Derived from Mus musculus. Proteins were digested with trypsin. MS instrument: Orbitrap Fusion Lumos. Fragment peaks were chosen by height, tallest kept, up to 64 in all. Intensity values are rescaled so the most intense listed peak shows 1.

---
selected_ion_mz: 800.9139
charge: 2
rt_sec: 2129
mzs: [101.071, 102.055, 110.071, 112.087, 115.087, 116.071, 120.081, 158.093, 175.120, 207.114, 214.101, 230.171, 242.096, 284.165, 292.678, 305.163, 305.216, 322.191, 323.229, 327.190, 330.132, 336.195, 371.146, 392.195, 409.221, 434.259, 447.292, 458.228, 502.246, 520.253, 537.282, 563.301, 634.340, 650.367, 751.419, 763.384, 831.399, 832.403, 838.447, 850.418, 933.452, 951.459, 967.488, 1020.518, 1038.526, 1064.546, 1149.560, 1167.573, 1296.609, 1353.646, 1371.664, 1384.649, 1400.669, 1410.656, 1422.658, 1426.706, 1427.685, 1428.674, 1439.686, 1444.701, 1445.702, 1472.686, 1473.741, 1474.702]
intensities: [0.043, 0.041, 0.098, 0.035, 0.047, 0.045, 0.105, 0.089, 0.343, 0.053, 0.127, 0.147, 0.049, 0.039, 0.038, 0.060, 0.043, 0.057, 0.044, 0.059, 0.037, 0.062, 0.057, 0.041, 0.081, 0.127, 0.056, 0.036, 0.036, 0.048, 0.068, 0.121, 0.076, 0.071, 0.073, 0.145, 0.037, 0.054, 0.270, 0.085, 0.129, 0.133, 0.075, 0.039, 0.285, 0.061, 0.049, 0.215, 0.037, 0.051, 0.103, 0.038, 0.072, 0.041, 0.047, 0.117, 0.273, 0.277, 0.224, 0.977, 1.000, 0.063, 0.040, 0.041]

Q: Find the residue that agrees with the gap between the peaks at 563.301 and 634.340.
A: Observed difference: 71.039. Matching residue: alanine (A). Residue mass: 71.037.

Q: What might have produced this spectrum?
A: (+304.21)-EEAESTLQSFR (confidence 99%)

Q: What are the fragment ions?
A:
imm(Q): 101.071
imm(E): 102.055
imm(R-NH3): 112.087
imm(F): 120.081
y1-NH3+: 158.093
y1+: 175.120
y2-NH3+: 305.163
tag ion: 305.216
y2+: 322.191
internal EAE: 330.132
y3-NH3+: 392.195
y3+: 409.221
b1+: 434.259
y4-NH3+: 520.253
y4+: 537.282
b2+: 563.301
b3+: 634.340
y5+: 650.367
y6+: 751.419
b4+: 763.384
b5-H2O+: 832.403
y7+: 838.447
b5+: 850.418
b6-H2O+: 933.452
b6+: 951.459
y8+: 967.488
y9-H2O+: 1020.518
y9+: 1038.526
b7+: 1064.546
y10-H2O+: 1149.560
y10+: 1167.573
b10+: 1426.706

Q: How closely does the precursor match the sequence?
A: The calculated m/z equals 800.9105; accordingly, the error equals +4.2 ppm.